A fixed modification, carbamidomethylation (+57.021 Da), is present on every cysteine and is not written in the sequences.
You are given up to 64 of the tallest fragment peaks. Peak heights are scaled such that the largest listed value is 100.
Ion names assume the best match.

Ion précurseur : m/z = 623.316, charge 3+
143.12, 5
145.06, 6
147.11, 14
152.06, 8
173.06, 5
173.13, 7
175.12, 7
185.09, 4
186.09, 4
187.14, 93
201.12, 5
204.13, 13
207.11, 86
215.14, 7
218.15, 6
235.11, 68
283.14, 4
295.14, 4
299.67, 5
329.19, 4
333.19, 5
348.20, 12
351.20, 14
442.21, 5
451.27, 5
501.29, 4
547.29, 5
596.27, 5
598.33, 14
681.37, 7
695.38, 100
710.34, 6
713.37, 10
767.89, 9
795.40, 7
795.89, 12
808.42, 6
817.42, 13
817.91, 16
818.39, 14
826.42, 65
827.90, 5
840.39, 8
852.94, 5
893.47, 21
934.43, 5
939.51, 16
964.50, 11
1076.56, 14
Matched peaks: 175.12 (y1), 207.11 (a2), 235.11 (b2), 299.67 (y5^2), 348.20 (y6^2), 501.29 (y4), 598.33 (y5), 695.38 (y6), 767.89 (y13^2), 808.42 (y7-18), 817.42 (y14^2), 826.42 (y7), 852.94 (y15^2), 939.51 (y8), 1076.56 (y9)
Peptide: YAVSELEHIMPPTPQR
Estimated confidence: 99%
Formula: C83H130N22O25S
Matched intensity: 55%
Bonds covered: 10 of 15
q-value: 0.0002
Source protein: Dynein heavy chain, cytoplasmic (dhc-1, Q19020)
Residues: 2380-2395

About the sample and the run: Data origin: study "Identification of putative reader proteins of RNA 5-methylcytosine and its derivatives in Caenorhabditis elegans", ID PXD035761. Source organism: Caenorhabditis elegans. Experimental condition: material: whole worm lysate, RNA bait pulldown; time: gravid adult; medium: NGM plates with E. coli HB101. Protein cleavage by trypsin. Data were collected on Q Exactive. Charge deconvolution was applied to those fragments whose charge was readable.